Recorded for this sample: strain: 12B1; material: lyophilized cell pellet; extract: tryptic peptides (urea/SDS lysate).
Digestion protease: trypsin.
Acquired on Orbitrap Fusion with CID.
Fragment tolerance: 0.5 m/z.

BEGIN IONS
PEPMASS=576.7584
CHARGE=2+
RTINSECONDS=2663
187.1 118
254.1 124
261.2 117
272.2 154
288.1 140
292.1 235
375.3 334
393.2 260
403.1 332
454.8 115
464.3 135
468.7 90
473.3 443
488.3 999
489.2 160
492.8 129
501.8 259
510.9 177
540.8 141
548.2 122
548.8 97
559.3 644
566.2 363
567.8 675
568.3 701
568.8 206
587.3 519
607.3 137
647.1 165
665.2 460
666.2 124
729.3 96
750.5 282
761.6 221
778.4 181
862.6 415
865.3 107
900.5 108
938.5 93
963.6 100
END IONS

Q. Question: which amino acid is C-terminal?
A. Lysine (K)

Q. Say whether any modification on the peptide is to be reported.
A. None to report.

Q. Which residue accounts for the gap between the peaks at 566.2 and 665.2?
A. The match is valine (V): gap 99.0, residue mass 99.1.

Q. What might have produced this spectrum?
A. DGDDYVINGGK, almost certain

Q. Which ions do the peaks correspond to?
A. 187.1 y2-NH3+; 261.2 y3+; 288.1 b3+; 375.3 y4+; 403.1 b4+; 488.3 y5+; 489.2 y5+ isotope; 548.2 b5-H2O+; 566.2 b5+; 567.8 precursor-H2O++; 587.3 y6+; 665.2 b6+; 666.2 b6+ isotope; 750.5 y7+; 778.4 b7+; 865.3 y8+